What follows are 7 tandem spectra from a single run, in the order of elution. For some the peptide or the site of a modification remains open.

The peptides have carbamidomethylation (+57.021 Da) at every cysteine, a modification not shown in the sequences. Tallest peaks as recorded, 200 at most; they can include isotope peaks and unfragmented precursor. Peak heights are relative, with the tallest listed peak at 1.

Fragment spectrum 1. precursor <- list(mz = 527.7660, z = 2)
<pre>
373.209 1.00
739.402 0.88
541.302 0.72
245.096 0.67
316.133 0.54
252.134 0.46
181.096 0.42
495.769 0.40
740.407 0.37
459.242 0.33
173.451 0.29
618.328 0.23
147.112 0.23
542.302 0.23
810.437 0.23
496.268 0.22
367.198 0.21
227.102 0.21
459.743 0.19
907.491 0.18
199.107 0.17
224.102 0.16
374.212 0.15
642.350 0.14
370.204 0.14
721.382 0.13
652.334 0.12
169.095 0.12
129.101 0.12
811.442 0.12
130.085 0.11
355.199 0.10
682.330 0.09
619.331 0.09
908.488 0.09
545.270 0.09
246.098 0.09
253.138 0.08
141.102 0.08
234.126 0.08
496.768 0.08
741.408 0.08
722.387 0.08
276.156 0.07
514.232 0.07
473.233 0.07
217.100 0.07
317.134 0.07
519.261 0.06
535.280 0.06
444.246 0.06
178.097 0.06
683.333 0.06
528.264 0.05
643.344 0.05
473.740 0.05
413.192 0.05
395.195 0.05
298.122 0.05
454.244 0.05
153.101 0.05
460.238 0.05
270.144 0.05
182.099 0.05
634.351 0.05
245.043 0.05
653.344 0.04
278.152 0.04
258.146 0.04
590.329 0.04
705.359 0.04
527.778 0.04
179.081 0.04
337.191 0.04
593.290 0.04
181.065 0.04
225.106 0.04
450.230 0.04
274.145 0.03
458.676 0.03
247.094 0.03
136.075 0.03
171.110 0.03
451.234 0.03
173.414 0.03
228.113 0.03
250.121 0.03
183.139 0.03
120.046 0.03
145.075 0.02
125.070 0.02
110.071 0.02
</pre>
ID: M[+15.9949]PAPTPAPEK, 99%
Formula: C46H75N11O15S | Source protein: Major outer membrane protein (HMPREF0397_1003, D5RCR8) | Protein's organism: Fusobacterium nucleatum | Neutral mass: 1053.517 Da | Termini: one end was not made by the enzyme | Order not shown by the fragments: none
Peak labels: 373.21 = y3 | 739.40 = y7 | 541.30 = y5 | 245.10 = b2 | 316.13 = b3 | 252.13 = b3-CH4SO | 181.10 = b2-CH4SO | 495.77 = precursor-CH4SO²⁺ | 740.41 = y7 iso1 | 618.33 = b7-CH4SO | 147.11 = y1 | 542.30 = y5 iso1 | 810.44 = y8 | 496.27 = precursor-CH4SO²⁺ iso1 | 367.20 = PAPT internal | 227.10 = PE internal | 907.49 = y9 | 199.11 = PT internal | 374.21 = y3 iso1 | 642.35 = y6 | 370.20 = y7²⁺ | 721.38 = y7-H2O | 129.10 = y1-H2O | 811.44 = y8 iso1 | 130.09 = y1-NH3 | 355.20 = y3-H2O | 682.33 = b7 | 619.33 = b7-CH4SO iso1 | 908.49 = y9 iso1 | 246.10 = b2 iso1 | 253.14 = b3-CH4SO iso1 | 496.77 = precursor-CH4SO²⁺ iso2 | 741.41 = y7 iso2 | 722.39 = y7-H2O iso1 | 276.16 = y2 | 514.23 = b5 | 217.10 = a2 | 317.13 = b3 iso1 | 519.26 = precursor-NH3²⁺ | 444.25 = y4 | 683.33 = b7 iso1 | 413.19 = b4 | 395.20 = PAPE internal | 298.12 = b3-H2O | 454.24 = y9²⁺ | 270.14 = APT internal | 182.10 = b2-CH4SO iso1 | 258.15 = y2-H2O | 593.29 = PTPAPE internal | 120.05 = a1

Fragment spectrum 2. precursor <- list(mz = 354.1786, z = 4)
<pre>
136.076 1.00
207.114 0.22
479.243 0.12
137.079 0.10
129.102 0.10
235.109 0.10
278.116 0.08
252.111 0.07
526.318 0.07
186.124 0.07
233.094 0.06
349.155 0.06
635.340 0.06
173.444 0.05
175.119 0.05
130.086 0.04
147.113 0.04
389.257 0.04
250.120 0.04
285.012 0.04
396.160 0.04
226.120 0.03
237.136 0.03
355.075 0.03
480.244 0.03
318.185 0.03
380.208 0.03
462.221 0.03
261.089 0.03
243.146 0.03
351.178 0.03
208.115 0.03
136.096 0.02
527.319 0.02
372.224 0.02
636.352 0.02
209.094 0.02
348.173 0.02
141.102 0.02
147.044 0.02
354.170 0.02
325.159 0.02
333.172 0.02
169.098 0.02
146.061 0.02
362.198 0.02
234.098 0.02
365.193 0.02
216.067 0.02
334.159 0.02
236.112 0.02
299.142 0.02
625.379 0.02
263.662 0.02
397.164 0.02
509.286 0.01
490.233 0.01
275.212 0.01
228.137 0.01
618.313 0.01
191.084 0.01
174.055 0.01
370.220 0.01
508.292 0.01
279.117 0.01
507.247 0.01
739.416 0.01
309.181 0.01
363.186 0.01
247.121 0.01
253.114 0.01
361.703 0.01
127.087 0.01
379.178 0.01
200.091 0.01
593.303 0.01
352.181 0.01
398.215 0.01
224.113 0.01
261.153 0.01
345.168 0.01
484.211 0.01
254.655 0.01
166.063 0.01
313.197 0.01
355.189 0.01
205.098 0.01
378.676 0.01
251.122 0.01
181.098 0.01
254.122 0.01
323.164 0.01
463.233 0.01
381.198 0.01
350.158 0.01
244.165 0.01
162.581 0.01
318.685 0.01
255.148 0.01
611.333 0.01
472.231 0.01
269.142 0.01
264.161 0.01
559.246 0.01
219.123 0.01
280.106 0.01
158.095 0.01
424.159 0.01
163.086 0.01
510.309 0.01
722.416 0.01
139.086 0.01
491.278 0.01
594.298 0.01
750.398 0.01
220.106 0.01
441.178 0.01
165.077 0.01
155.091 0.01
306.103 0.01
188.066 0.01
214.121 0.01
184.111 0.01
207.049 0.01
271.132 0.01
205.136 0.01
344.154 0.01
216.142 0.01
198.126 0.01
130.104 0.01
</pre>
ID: AYNYYNVHNKK, 99%
Formula: C65H92N18O18 | Source protein: Major outer membrane protein (HMPREF0397_1003, D5RCR8) | Protein's organism: Fusobacterium nucleatum | Neutral mass: 1412.685 Da | Termini: one end was not made by the enzyme | Order not shown by the fragments: A1-Y2
Peak labels: 136.08 = imm Y | 207.11 = a2 | 137.08 = imm Y iso1 | 129.10 = y1-H2O | 235.11 = b2 | 278.12 = YN internal | 252.11 = HN internal | 526.32 = y4 | 186.12 = NV-CO internal | 349.16 = b3 | 130.09 = y1-NH3 | 147.11 = y1 | 389.26 = y3 | 250.12 = YN-CO internal | 237.14 = VH internal | 380.21 = HNK internal | 243.15 = NK internal | 208.12 = a2 iso1 | 527.32 = y4 iso1 | 372.22 = y3-NH3 | 236.11 = b2 iso1 | 625.38 = y5 | 263.66 = y4²⁺ | 509.29 = y4-NH3 | 275.21 = y2 | 370.22 = y6²⁺ | 279.12 = YN internal iso1 | 253.11 = HN internal iso1 | 361.70 = y6-NH3²⁺ | 313.20 = y5²⁺ | 251.12 = YN-CO internal iso1 | 350.16 = b3 iso1 | 255.15 = y4-NH3²⁺ | 722.42 = y6-NH3 | 214.12 = NV internal | 130.10 = y1-H2O iso1

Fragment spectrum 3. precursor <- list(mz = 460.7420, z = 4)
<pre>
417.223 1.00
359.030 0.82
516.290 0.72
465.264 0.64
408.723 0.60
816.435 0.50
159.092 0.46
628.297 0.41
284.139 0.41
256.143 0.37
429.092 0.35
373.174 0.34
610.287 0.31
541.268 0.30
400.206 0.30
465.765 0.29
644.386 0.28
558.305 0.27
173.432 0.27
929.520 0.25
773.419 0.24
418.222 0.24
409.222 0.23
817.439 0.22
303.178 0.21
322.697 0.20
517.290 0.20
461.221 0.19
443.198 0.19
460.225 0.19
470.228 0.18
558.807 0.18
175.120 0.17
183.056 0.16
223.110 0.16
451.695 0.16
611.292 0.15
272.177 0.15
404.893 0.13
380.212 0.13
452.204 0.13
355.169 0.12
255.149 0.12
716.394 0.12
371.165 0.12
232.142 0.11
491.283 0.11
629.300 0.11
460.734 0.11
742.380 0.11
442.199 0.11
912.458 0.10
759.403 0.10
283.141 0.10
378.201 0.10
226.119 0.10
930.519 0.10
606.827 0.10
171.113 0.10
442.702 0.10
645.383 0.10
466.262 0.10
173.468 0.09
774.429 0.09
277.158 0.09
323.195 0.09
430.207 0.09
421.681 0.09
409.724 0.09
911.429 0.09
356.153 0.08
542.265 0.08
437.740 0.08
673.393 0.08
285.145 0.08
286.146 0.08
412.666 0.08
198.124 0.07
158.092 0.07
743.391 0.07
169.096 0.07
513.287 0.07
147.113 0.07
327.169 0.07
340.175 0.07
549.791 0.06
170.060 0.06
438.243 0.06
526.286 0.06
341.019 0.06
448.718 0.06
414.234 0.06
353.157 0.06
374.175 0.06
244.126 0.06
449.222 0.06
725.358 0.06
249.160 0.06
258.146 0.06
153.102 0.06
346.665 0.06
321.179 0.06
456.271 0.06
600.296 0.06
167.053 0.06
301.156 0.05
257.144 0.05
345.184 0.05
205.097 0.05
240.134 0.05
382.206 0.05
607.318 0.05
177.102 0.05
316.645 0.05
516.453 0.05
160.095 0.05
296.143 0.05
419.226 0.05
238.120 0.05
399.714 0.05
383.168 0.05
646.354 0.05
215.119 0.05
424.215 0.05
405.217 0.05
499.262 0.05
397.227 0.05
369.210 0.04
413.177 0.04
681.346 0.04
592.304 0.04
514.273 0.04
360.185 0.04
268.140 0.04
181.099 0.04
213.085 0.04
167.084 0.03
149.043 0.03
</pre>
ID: KEDPASPWLGDKVNAGR, 75%
Neutral mass: 1838.939 Da
Peak labels: 417.22 = y4 | 516.29 = y5 | 465.26 = y9²⁺ | 408.72 = y8²⁺ | 816.44 = y8 | 159.09 = imm W | 628.30 = b6 | 284.14 = PW internal | 373.17 = b3 | 610.29 = b6-H2O | 541.27 = b5 | 400.21 = y8-NH3²⁺ | 465.77 = y9²⁺ iso1 | 644.39 = y6 | 558.31 = y10²⁺ | 929.52 = y9 | 409.22 = y8²⁺ iso1 | 817.44 = y8 iso1 | 303.18 = y3 | 322.70 = y6²⁺ | 517.29 = y5 iso1 | 470.23 = b4 | 558.81 = y10²⁺ iso1 | 175.12 = y1 | 611.29 = b6-H2O iso1 | 404.89 = y11³⁺ | 380.21 = y7²⁺ | 232.14 = y2 | 629.30 = b6 iso1 | 742.38 = y7-NH3 | 930.52 = y9 iso1 | 606.83 = y11²⁺ | 171.11 = LG internal | 645.38 = y6 iso1 | 466.26 = y9²⁺ iso2 | 409.72 = y8²⁺ iso2 | 911.43 = b8 | 285.15 = PW internal iso1 | 158.09 = y1-NH3 | 169.10 = PA internal | 549.79 = y10-NH3²⁺ | 414.23 = LGDK internal | 374.18 = b3 iso1 | 725.36 = b7 | 258.15 = b2 | 240.13 = b2-H2O | 160.10 = imm W iso1 | 399.71 = y8-H2O²⁺ | 499.26 = y5-NH3 | 397.23 = PWL internal

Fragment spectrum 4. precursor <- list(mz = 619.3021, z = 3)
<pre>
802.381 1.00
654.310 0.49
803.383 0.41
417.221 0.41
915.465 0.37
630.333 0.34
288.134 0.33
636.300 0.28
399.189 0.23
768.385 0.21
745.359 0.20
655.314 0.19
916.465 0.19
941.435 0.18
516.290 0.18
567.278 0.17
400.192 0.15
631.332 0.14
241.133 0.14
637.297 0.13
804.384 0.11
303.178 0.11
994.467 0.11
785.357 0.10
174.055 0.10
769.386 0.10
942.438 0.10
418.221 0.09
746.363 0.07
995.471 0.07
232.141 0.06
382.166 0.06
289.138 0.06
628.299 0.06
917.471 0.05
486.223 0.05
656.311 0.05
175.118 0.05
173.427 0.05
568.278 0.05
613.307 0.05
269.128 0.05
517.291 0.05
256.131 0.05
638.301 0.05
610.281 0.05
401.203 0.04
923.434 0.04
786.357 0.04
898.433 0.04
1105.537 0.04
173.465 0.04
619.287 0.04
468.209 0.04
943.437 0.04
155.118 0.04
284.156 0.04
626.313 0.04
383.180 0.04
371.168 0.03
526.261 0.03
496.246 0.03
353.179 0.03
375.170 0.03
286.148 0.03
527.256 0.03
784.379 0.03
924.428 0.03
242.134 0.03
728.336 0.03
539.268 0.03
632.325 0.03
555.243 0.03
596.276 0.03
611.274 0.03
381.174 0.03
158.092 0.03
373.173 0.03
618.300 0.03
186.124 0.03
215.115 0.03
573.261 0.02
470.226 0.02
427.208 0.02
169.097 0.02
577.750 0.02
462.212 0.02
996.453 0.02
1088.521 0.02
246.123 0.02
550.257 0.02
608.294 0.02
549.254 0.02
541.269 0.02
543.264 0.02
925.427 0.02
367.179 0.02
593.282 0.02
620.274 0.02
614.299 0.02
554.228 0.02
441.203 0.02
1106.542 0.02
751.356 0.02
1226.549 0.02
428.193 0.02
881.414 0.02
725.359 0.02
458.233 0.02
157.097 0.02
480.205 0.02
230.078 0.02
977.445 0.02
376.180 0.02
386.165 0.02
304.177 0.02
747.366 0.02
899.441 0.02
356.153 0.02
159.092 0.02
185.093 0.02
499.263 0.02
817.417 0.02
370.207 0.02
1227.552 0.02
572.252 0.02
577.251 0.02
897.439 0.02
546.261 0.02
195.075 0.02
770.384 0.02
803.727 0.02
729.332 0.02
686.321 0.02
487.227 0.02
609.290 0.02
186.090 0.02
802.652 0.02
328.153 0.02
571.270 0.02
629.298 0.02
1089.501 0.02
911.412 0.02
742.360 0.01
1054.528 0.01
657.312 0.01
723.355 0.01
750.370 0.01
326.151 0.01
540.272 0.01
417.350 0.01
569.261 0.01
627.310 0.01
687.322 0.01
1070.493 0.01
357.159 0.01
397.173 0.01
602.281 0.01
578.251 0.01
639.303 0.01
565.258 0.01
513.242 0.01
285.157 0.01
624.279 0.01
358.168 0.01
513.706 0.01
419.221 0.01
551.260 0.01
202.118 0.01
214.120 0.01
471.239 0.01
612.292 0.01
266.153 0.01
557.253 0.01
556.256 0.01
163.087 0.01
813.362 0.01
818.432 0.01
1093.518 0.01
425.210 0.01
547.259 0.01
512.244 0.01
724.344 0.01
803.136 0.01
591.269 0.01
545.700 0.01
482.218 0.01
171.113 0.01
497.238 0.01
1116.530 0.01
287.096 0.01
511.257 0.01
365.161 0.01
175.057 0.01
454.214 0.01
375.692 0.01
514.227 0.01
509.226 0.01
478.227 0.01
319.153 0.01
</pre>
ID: KEDPTSPWLGDNVNAGR, 75%
Neutral mass: 1854.884 Da
Peak labels: 802.38 = y8 | 803.38 = y8 iso1 | 417.22 = y4 | 915.47 = y9 | 630.33 = y6 | 745.36 = y7 | 916.47 = y9 iso1 | 941.44 = b8 | 516.29 = y5 | 631.33 = y6 iso1 | 804.38 = y8 iso2 | 303.18 = y3 | 785.36 = y8-NH3 | 942.44 = b8 iso1 | 418.22 = y4 iso1 | 746.36 = y7 iso1 | 232.14 = y2 | 917.47 = y9 iso2 | 175.12 = y1 | 517.29 = y5 iso1 | 923.43 = b8-H2O | 786.36 = y8-NH3 iso1 | 898.43 = y9-NH3 | 943.44 = b8 iso2 | 286.15 = y3-NH3 | 728.34 = y7-NH3 | 158.09 = y1-NH3 | 373.17 = b3 | 186.12 = NV-CO internal | 215.12 = y2-NH3 | 470.23 = b4 | 462.21 = b8-H2O²⁺ | 458.23 = y9²⁺ | 157.10 = SP-CO internal | 230.08 = DN internal | 386.17 = GDNV internal | 747.37 = y7 iso2 | 899.44 = y9-NH3 iso1 | 159.09 = imm W | 185.09 = SP internal | 499.26 = y5-NH3 | 186.09 = NA internal | 571.27 = b5 | 1054.53 = b9 | 285.16 = VNA internal | 419.22 = y4 iso2 | 214.12 = NV internal | 171.11 = LG internal

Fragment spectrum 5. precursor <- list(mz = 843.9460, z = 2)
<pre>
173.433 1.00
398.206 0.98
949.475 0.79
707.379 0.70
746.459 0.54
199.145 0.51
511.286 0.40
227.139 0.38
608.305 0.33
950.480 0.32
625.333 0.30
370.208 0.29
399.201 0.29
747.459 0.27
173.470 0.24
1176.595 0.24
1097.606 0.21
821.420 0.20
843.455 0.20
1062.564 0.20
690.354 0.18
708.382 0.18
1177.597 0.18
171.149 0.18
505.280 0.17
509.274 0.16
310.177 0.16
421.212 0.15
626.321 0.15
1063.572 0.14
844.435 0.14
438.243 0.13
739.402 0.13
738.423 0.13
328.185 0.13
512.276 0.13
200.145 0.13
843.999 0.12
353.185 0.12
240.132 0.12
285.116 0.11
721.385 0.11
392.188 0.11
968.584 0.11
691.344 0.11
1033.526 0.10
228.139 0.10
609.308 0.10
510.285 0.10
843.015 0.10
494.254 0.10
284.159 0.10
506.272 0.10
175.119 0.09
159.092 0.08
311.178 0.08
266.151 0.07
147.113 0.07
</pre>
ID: [+26.0157]-LSGNLNIGANPTAQYK, 85%
Source protein: Outer membrane protein transport protein, Ompp1/FadL/TodX family (HMPREF0397_0080, D5RA45) | Protein's organism: Fusobacterium nucleatum | Neutral mass: 1685.877 Da | Order not shown by the fragments: L1-S2, G8-A9, P11-T12
Peak labels: 398.21 = b4 | 949.48 = y9 | 707.38 = y6 | 199.15 = a2 | 511.29 = b5 | 227.14 = b2 | 608.31 = b6-NH3 | 950.48 = y9 iso1 | 625.33 = b6 | 370.21 = a4 | 399.20 = GNLN internal | 1176.60 = y11 | 821.42 = y7 | 1062.56 = y10 | 690.35 = y6-NH3 | 708.38 = y6 iso1 | 1177.60 = y11 iso1 | 509.27 = y4 | 310.18 = y2 | 421.21 = y3-NH3 | 1063.57 = y10 iso1 | 438.24 = y3 | 738.42 = b7 | 721.39 = b7-NH3 | 609.31 = b6-NH3 iso1 | 494.25 = b5-NH3 | 284.16 = b3 | 266.15 = b3-H2O | 147.11 = y1

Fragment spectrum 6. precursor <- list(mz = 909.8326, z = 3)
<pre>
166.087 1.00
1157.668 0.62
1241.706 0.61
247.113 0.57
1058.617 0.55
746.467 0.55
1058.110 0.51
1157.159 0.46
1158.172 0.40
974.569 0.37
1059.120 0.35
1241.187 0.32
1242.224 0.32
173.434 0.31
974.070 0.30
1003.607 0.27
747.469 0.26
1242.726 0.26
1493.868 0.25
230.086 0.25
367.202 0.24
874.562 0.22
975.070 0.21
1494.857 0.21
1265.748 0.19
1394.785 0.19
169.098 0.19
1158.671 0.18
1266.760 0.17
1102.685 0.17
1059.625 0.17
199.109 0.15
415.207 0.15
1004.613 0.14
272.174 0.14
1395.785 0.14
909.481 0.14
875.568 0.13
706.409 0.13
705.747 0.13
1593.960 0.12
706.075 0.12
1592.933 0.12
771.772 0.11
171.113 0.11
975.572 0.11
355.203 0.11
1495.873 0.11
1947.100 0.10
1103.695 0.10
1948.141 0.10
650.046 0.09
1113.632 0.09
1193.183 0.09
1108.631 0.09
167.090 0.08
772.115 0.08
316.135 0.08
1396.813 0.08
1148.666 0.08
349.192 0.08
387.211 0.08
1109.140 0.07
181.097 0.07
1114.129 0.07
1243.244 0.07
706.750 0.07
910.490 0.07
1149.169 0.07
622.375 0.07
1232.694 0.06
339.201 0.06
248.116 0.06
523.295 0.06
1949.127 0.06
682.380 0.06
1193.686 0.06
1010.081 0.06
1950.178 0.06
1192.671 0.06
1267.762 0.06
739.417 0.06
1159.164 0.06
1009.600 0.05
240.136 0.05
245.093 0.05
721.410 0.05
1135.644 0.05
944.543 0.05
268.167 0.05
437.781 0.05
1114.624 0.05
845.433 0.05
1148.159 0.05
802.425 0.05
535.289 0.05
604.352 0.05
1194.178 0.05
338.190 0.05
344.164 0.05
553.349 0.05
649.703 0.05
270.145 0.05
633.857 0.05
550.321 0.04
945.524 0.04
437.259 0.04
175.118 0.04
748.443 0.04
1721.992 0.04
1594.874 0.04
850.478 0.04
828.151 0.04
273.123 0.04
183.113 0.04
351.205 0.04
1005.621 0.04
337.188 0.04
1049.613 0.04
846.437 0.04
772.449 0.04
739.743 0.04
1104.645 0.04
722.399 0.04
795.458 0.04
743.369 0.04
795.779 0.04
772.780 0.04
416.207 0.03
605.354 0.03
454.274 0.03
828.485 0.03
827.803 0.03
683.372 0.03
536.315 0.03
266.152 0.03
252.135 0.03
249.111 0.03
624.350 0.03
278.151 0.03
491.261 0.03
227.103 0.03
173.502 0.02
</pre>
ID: VM[+15.9949]PAPTPAPEKVVEYVEKPVIVYR, 99%
Formula: C127H203N29O35S | Source protein: Major outer membrane protein (HMPREF0397_1003, D5RCR8) | Protein's organism: Fusobacterium nucleatum | Neutral mass: 2726.476 Da | Termini: one end was not made by the enzyme | Order not shown by the fragments: V1-M2, P9-K11, P19-I21
Peak labels: 1157.67 = y20²⁺ iso1 | 247.11 = b2 | 1058.62 = y18²⁺ iso1 | 746.47 = y6 | 1058.11 = y18²⁺ | 1157.16 = y20²⁺ | 1158.17 = y20²⁺ iso2 | 974.57 = y16²⁺ iso1 | 1059.12 = y18²⁺ iso2 | 1241.19 = y22²⁺ | 974.07 = y16²⁺ | 1003.61 = y8 | 747.47 = y6 iso1 | 1493.87 = y12 | 367.20 = PAPT internal | 874.56 = y7 | 975.07 = y16²⁺ iso2 | 1265.75 = y10 | 1394.79 = y11 | 1158.67 = y20²⁺ iso3 | 1266.76 = y10 iso1 | 1102.69 = y9 | 1059.63 = y18²⁺ iso3 | 415.21 = b4 | 1004.61 = y8 iso1 | 1395.79 = y11 iso1 | 875.57 = y7 iso1 | 1592.93 = y13 | 975.57 = y16²⁺ iso3 | 355.20 = PEK internal | 1947.10 = y16 | 1103.70 = y9 iso1 | 1108.63 = y19²⁺ | 316.14 = M[+15.9949]PA internal | 1148.67 = y20-NH3²⁺ | 387.21 = a4 | 1109.14 = y19²⁺ iso1 | 1149.17 = y20-NH3²⁺ iso1 | 1232.69 = y22-NH3²⁺ | 248.12 = b2 iso1 | 523.30 = PAPEK internal | 1192.67 = y21²⁺ | 1267.76 = y10 iso2 | 1009.60 = y17²⁺ | 437.78 = y7²⁺ | 1148.16 = y20-H2O²⁺ | 338.19 = y2 | 344.16 = b3 | 437.26 = y3 | 175.12 = y1 | 351.21 = b4-CH4SO | 1005.62 = y8 iso2 | 337.19 = PEK-H2O internal | 1049.61 = y18-NH3²⁺ | 795.46 = y21³⁺ | 416.21 = b4 iso1 | 454.27 = PEKV internal | 827.80 = y22³⁺ | 266.15 = PAP internal | 624.35 = y10-H2O²⁺

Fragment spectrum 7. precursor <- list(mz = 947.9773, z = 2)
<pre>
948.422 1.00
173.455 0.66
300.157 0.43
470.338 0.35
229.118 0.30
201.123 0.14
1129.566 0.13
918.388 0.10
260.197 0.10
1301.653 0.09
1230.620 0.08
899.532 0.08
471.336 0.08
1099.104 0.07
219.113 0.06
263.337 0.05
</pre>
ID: DIAFFATN[+0.9840]DAQTEPLLK, 80% or DIAFFATN[+0.9840]DAQTEPLIK, 10%
Neutral mass: 1893.940 Da
Peak labels (best match): 300.16 = b3 | 470.34 = y4 | 229.12 = b2 | 201.12 = a2 | 1129.57 = y10 | 260.20 = y2 | 1301.65 = y12 | 1230.62 = y11 | 899.53 = y8 | 219.11 = AF internal

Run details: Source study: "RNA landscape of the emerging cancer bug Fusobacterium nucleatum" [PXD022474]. Sample source (organism): Fusobacterium nucleatum subsp. nucleatum ATCC 23726. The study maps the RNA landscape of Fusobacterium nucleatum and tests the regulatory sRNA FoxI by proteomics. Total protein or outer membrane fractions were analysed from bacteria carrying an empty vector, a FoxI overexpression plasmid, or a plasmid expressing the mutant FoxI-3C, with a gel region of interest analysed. Proteins alkylated, acetone precipitated and trypsin digested; peptides desalted and analysed by nano LC-MS/MS on an Orbitrap Fusion with PicoView ion source. Proteins were proteolysed with trypsin. Instrument used: Orbitrap Fusion. Fragmentation used: HCD.